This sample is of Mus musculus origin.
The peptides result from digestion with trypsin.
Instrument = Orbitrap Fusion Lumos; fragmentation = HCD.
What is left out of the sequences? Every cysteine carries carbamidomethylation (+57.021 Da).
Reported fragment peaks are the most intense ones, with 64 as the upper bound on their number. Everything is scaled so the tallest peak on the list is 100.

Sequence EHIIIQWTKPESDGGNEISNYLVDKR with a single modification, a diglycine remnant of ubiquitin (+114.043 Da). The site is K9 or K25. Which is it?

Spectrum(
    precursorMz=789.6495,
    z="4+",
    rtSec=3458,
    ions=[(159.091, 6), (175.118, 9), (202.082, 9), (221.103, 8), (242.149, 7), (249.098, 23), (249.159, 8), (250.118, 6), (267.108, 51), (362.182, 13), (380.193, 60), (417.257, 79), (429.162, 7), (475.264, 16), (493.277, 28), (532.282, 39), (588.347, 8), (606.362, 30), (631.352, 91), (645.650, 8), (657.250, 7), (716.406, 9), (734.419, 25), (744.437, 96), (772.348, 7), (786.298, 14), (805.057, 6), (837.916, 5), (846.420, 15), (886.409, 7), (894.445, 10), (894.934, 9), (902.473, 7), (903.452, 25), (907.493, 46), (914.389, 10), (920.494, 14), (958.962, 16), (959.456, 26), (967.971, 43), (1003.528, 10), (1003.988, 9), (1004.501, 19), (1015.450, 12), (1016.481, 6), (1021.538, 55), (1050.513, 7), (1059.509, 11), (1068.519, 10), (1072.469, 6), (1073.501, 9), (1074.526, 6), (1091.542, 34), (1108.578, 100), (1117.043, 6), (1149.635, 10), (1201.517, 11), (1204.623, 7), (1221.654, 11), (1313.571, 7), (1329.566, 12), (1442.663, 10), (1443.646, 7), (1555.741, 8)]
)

The site is K25, that is, EHIIIQWTKPESDGGNEISNYLVDK[+114.0429]R. The ions y4 at 631.352, y5 at 744.437 and y8 at 1108.578 fit K25 and not K9.

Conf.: almost certain, 99%
Fragment annotation: y8 at 1108.58 | y5 at 744.44 | y4 at 631.35 | y2 at 417.26 | b3 at 380.19 | b8 at 1021.54 | b2 at 267.11 | y6 at 907.49 | b17^2+ at 967.97 | y3 at 532.28 | y8-NH3 at 1091.54 | b5 at 606.36 | b4 at 493.28 | b17-NH3^2+ at 959.46 | b16^2+ at 903.45 | b6 at 734.42 | b2-H2O at 249.10 | b8-NH3 at 1004.50 | b17-H2O^2+ at 958.96 | b4-H2O at 475.26 | b15^2+ at 846.42 | b7 at 920.49 | b3-H2O at 362.18 | y9 at 1221.65 | b19-NH3^2+ at 1059.51 | b8-H2O at 1003.53 | b16-H2O^2+ at 894.45 | b9 at 1149.64 | SN internal at 202.08 | y17^2+ at 1003.99 | b16-NH3^2+ at 894.93 | y1 at 175.12 | b6-H2O at 716.41 | b17^3+ at 645.65 | b5-H2O at 588.35 | b7-H2O at 902.47 | y9-NH3 at 1204.62 | PESD internal at 429.16 | IQ internal at 242.15 | W immonium at 159.09 | b15-NH3^2+ at 837.92